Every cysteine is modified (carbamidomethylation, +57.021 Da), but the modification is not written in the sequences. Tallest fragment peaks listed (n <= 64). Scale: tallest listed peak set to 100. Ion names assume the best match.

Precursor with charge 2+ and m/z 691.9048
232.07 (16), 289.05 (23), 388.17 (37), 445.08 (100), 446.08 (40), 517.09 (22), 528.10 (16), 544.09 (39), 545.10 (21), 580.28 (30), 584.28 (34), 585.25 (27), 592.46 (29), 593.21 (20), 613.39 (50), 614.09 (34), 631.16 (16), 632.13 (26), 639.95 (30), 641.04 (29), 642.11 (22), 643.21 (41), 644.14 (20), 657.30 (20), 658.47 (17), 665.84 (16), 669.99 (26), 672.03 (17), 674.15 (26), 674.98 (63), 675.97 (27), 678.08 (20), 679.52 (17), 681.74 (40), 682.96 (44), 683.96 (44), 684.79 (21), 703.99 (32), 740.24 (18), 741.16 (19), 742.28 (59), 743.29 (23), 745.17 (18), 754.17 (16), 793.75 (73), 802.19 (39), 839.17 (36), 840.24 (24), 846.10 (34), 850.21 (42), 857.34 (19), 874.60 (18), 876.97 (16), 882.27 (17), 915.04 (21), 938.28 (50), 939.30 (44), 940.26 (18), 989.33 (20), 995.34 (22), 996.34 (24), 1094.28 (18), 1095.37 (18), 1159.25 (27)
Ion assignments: 232.07 (y(2)+); 289.05 (y(3)+); 388.17 (y(4)+); 445.08 (y(5)+); 446.08 (y(5)+ 13C); 528.10 (b(5)+); 544.09 (y(6)+); 643.21 (y(7)+); 644.14 (y(7)+ 13C); 682.96 (parent-H2O++); 740.24 (b(7)+); 742.28 (y(8)+); 743.29 (y(8)+ 13C); 839.17 (b(8)+); 840.24 (b(8)+ 13C); 938.28 (b(9)+); 995.34 (b(10)+); 1094.28 (b(11)+)
Candidate: VLEADIVVVGVGGR
Probability correct: 99%
Not ruled out: -
Elemental formula: C61H107N17O19 | Theoretical neutral mass: 1381.7929 Da | Precursor error: +1.5 ppm | Intensity explained: 33% | Precursor neutral mass: 1381.795 Da | Stretches of unproven order: V1-D5, G13-R14

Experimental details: Enzyme used for proteolysis: trypsin. The spectra were recorded with CID fragmentation. Fragment tolerance: 0.5 m/z.